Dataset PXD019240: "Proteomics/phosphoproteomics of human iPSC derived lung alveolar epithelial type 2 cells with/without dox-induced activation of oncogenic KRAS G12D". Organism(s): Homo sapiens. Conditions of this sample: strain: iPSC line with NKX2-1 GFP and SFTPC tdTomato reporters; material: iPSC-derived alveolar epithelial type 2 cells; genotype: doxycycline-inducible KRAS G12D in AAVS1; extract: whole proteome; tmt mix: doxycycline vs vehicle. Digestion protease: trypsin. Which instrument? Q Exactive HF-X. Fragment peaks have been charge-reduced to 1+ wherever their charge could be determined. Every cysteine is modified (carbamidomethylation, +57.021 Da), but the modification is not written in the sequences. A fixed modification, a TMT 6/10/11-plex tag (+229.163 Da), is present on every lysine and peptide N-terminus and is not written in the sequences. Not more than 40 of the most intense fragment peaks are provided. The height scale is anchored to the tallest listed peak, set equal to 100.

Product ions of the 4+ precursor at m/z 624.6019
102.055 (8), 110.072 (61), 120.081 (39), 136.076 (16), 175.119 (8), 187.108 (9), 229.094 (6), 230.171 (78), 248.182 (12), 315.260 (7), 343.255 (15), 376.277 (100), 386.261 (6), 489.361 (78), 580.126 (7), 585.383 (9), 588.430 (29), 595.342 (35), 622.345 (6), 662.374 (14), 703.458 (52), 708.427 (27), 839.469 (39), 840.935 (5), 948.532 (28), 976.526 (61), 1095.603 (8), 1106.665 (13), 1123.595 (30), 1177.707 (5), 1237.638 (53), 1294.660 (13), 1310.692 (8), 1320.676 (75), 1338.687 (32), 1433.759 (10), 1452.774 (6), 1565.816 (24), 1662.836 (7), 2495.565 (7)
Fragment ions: 376.277 (y1 +K), 489.361 (y2 +I), 588.430 (y3 +V), 703.458 (y4 +D), 343.255 (b1 +L), 595.342 (b3 +HD), 708.427 (b4 +L), 839.469 (b5 +M), 976.526 (b6 +H), 1123.595 (b7 +F), 1237.638 (b8 +N), 1338.687 (b9 +T), 1565.816 (b11 +LN), 1320.676 (b9-H2O), 1433.759 (b10-H2O), 1662.836 (b12-NH3), 315.260 (a1), 948.532 (a6), 1095.603 (a7), 1310.692 (a9), 229.094 (internal NN), 110.072 (H immonium), 120.081 (F immonium), 230.171 (tag ion)
Rank 1: LHDLMHFNTLNNIDVIK
Assignment confidence: 99%
PTMs: only the fixed ones
Precursor mass error: +0.5 ppm
Share of listed intensity explained: 86%
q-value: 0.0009
Organism: Homo sapiens
Stretches of unproven order: H2-D3, L10-N11, N12-I13